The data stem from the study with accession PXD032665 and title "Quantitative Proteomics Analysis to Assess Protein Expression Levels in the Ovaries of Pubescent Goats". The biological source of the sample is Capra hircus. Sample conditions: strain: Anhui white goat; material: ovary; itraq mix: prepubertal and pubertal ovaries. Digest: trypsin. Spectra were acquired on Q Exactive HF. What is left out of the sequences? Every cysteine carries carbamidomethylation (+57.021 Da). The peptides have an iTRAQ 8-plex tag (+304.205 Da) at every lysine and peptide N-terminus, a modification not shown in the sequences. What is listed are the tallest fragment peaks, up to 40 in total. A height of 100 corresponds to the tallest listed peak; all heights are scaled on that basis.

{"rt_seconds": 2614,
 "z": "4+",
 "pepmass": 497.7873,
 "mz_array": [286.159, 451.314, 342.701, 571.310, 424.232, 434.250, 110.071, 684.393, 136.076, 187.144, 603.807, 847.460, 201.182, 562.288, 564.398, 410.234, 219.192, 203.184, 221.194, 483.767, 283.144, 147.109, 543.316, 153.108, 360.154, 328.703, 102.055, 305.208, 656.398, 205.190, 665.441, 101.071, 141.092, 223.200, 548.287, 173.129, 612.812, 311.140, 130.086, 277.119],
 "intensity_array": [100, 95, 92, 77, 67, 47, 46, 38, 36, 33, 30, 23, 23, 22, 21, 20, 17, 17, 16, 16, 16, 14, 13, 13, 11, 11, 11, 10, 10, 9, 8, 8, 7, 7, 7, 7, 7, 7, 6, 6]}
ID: EHLYFETVTIK
Certainty: 0.99
Modified residues: only the fixed ones
Chemical formula: C79[13C]14H146N20[15N]2O25
Monoisotopic mass: 1987.1240 Da
Mass error: -2.0 ppm
Explained intensity: 76%
Order taken from the database: F5-E6
Peaks accounted for: y1+ (451.31), y2+ (564.40), y3+ (665.44), b1+ (434.25), b2+ (571.31), b2++ (286.16), b3+ (684.39), b3++ (342.70), b4+ (847.46), b4++ (424.23), b6++ (562.29), b7++ (612.81), b7-H2O++ (603.81), a2+ (543.32), a3+ (656.40), int. FE (277.12), int. YF-CO (283.14), int. YF (311.14), E immonium (102.06), H immonium (110.07), Y immonium (136.08), whole tag (305.21)